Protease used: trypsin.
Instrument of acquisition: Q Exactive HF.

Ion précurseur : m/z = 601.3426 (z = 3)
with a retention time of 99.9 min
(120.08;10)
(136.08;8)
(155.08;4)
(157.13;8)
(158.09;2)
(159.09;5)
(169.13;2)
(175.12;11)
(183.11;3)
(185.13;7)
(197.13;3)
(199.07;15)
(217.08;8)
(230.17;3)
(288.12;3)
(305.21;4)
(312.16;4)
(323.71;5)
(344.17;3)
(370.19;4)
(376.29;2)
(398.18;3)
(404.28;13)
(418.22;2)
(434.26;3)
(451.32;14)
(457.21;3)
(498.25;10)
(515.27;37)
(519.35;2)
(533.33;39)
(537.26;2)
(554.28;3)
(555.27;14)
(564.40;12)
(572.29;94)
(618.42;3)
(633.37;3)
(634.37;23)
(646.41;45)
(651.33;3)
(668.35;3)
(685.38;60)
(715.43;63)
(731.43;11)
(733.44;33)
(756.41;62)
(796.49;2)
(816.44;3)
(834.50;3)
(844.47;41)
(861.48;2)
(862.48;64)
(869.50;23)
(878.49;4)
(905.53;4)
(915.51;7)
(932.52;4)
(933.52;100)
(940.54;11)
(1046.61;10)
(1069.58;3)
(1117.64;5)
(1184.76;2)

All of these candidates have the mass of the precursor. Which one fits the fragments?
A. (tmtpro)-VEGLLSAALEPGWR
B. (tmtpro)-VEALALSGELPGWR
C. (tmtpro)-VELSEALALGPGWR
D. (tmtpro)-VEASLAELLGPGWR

C, peptide (tmtpro)-VELSEALALGPGWR.

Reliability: high
Peak assignments: 155.08 -> internal GP | 157.13 -> internal AL-CO | 158.09 -> y(1)-NH3 | 159.09 -> imm W | 175.12 -> y(1) | 185.13 -> internal AL | 199.07 -> internal SE-H2O | 217.08 -> internal SE | 288.12 -> internal SEA | 305.21 -> tag ion | 344.17 -> y(2)-NH3 | 376.29 -> a(1) | 398.18 -> internal GPGW | 404.28 -> b(1) | 418.22 -> y(3) | 498.25 -> y(4)-NH3 | 515.27 -> y(4) | 533.33 -> b(2) | 555.27 -> y(5)-NH3 | 572.29 -> y(5) | 618.42 -> a(3) | 646.41 -> b(3) | 668.35 -> y(6)-NH3 | 685.38 -> y(6) | 715.43 -> b(4)-H2O | 733.44 -> b(4) | 756.41 -> y(7) | 844.47 -> b(5)-H2O | 862.48 -> b(5) | 869.50 -> y(8) | 905.53 -> a(6) | 915.51 -> b(6)-H2O | 933.52 -> b(6) | 940.54 -> y(9) | 1046.61 -> b(7) | 1069.58 -> y(10) | 1117.64 -> b(8)